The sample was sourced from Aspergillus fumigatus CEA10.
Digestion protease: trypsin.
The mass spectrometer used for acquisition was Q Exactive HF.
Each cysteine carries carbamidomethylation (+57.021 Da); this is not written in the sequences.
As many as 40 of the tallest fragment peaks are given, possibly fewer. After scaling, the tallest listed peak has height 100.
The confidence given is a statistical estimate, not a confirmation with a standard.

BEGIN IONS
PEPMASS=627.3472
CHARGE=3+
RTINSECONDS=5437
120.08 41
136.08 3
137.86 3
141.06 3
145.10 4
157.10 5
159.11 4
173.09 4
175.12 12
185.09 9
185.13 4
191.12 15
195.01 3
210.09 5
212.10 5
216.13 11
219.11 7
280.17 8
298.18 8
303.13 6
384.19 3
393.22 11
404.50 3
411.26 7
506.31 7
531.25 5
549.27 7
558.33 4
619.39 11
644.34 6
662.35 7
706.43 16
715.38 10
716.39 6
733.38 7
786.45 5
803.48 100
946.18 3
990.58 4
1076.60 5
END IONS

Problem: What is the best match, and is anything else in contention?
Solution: FATASALAASSVPSLLFAR
Probability: 99%
Alternatives: nothing close

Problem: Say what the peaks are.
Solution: y1 = 175.12, y3 = 393.22, y4 = 506.31, y5 = 619.39, y6 = 706.43, y7 = 803.48, b2 = 219.11, b6 = 549.27, b7 = 662.35, b8 = 733.38, y7-17 = 786.45, b6-18 = 531.25, b7-18 = 644.34, b8-18 = 715.38, a2 = 191.12, int. AT-28 = 145.10, int. PS-28 = 157.10, int. AT = 173.09, int. PS = 185.09, int. AL = 185.13, int. PSL-18 = 280.17, int. PSL = 298.18, int. PSLL = 411.26, int. PSLLF = 558.33, immonium F = 120.08

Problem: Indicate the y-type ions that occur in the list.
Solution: y1, y3, y4, y5, y6 and y7.

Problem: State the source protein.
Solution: Large ribosomal subunit protein uL4 C-terminal domain-containing protein (KXV57_006078, A0A229XRB6), residues 121 to 139.

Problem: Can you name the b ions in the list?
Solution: b2, b6, b7 and b8.

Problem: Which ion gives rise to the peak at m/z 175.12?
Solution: Assignment for m/z 175.12: y1, i.e. the last residue (R), charge 1+.